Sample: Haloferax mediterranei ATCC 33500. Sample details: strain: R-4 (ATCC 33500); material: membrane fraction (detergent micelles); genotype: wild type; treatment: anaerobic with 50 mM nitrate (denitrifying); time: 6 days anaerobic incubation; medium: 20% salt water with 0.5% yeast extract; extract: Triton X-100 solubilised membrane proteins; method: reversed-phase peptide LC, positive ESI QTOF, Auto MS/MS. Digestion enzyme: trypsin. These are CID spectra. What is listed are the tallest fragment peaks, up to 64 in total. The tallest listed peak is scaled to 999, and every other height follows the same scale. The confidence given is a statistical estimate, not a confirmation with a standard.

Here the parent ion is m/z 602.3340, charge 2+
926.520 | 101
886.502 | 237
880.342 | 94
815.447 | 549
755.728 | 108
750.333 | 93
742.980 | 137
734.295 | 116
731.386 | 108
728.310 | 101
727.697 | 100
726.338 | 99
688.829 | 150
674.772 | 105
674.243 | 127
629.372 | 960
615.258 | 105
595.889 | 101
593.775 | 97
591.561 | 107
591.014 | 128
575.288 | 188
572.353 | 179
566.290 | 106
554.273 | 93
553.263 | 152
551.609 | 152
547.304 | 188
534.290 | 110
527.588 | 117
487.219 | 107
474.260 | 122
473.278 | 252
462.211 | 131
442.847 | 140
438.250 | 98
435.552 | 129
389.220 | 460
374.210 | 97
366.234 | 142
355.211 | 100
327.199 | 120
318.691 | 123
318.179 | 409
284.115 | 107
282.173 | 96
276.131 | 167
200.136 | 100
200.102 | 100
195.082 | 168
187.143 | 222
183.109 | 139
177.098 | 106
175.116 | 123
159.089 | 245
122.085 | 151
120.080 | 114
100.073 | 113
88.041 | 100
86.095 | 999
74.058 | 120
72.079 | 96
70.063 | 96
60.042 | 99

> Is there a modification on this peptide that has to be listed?
No modification to report.

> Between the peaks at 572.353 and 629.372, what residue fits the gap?
Measured gap 57.019 versus residue mass 57.021: a match to glycine (G).

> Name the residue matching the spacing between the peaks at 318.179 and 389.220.
The match is alanine (A): gap 71.041, residue mass 71.037.

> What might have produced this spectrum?
FGIAWGVVGAAR
P(correct): 0.99

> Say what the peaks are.
72.079 imm V, 86.095 imm L/I, 120.080 imm F, 159.089 imm W, 175.116 y1, 177.098 a2, 200.102 internal GAA, 318.179 b3, 327.199 internal VVGA, 374.210 y4, 389.220 b4, 473.278 y5, 572.353 y6, 575.288 b5, 629.372 y7, 731.386 b7, 815.447 y8, 886.502 y9

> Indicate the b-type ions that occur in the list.
b3, b4, b5 and b7.

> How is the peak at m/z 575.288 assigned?
The peak at m/z 575.288 is the ion b5, which here means the first 5 residues (FGIAW), charge 1+.

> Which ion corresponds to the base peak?
m/z 86.095, ion imm L/I, the immonium ion of leucine or isoleucine.

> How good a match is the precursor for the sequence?
Compared with the calculated m/z (602.3353), the error amounts to -2.1 ppm.